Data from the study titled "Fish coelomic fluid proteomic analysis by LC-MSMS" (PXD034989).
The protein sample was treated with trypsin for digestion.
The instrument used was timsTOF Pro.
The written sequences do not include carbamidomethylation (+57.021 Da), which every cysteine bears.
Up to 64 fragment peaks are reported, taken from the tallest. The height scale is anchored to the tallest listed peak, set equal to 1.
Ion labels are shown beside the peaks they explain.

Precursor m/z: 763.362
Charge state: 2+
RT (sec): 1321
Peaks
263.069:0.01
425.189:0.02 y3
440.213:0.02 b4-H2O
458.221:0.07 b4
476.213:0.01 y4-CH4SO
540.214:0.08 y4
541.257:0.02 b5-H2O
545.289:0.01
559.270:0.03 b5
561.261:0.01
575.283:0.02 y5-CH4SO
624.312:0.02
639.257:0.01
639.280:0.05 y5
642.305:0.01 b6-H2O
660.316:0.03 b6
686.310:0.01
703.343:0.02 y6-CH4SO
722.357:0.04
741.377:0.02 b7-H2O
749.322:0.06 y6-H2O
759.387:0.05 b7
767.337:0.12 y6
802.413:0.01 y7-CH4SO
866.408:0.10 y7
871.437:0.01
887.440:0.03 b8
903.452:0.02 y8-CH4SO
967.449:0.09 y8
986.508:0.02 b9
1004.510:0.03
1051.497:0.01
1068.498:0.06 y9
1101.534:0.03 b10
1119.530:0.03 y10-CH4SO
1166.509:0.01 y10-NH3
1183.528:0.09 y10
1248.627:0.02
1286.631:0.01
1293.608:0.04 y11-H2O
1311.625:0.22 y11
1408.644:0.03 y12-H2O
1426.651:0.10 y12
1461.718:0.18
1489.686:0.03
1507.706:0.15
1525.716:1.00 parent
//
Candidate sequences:
#1 VDKDTTVQVDMM[Oxidation]K (0.50)
#2 VDKDTTVQVDM[Oxidation]MK (0.50)
Positional isomers that this scan does not fully resolve.